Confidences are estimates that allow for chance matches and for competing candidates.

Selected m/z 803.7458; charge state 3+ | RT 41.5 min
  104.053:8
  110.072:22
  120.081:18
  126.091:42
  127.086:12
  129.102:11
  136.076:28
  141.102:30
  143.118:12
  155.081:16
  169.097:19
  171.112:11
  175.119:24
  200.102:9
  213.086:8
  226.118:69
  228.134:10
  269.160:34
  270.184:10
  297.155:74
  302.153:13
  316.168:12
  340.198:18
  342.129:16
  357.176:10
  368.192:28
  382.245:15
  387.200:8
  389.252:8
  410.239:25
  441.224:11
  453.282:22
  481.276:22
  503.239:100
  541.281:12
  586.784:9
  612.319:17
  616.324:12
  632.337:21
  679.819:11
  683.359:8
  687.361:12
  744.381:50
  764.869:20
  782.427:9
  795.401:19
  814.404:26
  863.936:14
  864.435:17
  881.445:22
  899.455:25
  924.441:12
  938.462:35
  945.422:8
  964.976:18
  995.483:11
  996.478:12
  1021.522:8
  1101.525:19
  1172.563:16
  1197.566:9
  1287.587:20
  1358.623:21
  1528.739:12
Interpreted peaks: 175.119 = y1 +R, 503.239 = y4 +PC[+57.0215]A, 616.324 = y5 +I, 687.361 = y6 +A, 744.381 = y7 +G, 881.445 = y8 +H, 441.224 = y8++, 938.462 = y9 +G, 1101.525 = y10 +Y, 1172.563 = y11 +A, 586.784 = y11++, 1287.587 = y12 +D, 1358.623 = y13 +A, 679.819 = y13++, 1528.739 = y14 +K[+42.0106], 764.869 = y14++, 814.404 = y15++ +V, 863.936 = y16++ +V, 899.455 = y17++ +A, 964.976 = y18++ +M, 1021.522 = y19++ +L, 169.097 = b2 +AP, 226.118 = b3 +G, 297.155 = b4 +A, 368.192 = b5 +A, 481.276 = b6 +L, 612.319 = b7 +M, 683.359 = b8 +A, 782.427 = b9 +V, 141.102 = a2, 269.160 = a4, 340.198 = a5, 453.282 = a6, 127.086 = int(PG-CO), 155.081 = int(PG), 171.112 = int(AV), 200.102 = int(GAA), 302.153 = int(MAV), 316.168 = int(ALM), 357.176 = int(K[+42.0106]AD), 410.239 = int(PGAAL), 541.281 = int(PGAALM), 104.053 = imm M, 110.072 = imm H, 126.091 = imm K(ac)-NH3, 136.076 = imm Y, 143.118 = imm K(ac), 864.435 = y16++ M+1
Top hit: APGAALMAVVK[+42.0106]ADAYGHGAIPC[+57.0215]AR 99%
Mods: acetylation on K11 and carbamidomethylation on C22
Precursor mass error: +2.6 ppm
Intensity explained: 85%
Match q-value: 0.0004
Organism: Streptomyces coelicolor
Order taken from the database: A1-P2, P21-A23

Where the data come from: Source organism: Streptomyces coelicolor. Experimental condition: strain: M145; material: mycelium cells; medium: TSB with 50 mM glucose; time: log phase, 2 days. The peptides result from digestion with trypsin. Acquisition: HCD on Q Exactive HF-X.